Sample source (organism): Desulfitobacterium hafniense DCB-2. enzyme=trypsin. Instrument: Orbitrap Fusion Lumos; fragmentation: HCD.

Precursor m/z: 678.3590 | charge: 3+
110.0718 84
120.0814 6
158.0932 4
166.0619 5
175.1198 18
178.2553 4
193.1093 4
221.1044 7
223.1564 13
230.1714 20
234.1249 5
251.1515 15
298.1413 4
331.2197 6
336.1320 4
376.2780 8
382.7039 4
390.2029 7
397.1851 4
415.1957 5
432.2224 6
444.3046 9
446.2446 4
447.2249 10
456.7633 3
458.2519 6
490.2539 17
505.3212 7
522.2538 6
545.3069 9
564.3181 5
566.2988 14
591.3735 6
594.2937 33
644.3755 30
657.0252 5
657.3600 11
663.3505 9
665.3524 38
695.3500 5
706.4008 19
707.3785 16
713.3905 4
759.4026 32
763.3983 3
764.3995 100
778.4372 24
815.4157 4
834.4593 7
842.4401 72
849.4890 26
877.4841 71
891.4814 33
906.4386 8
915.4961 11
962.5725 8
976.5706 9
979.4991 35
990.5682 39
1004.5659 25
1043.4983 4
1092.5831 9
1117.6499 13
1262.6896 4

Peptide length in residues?
It has 15 residues.

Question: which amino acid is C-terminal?
Arginine, symbol R.

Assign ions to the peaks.
110.07 → H immonium
120.08 → F immonium
158.09 → y_1-17
175.12 → y_1
223.16 → internal LH-28
230.17 → cleaved tag
251.15 → internal LH
390.20 → b_1
415.20 → y_3-17
432.22 → y_3
447.22 → b_2
490.25 → y_8-64^2+
522.25 → y_8^2+
545.31 → y_4
564.32 → b_8^2+
566.30 → a_3
594.29 → b_3
644.38 → y_5
657.03 → parent-64^3+
657.36 → parent-64^3+ 13C
695.35 → b_10^2+
707.38 → b_4
759.40 → y_6
764.40 → b_5
842.44 → y_7-64
849.49 → a_6
877.48 → b_6
906.44 → y_7
962.57 → a_7
979.50 → y_8-64
990.57 → b_7
1043.50 → y_8
1092.58 → y_9-64
1262.69 → y_11-64

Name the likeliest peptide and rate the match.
{"[TMT6plex]-C[Carbamidomethyl]GFLGLLHM[Oxidation]DVIQER": "high"}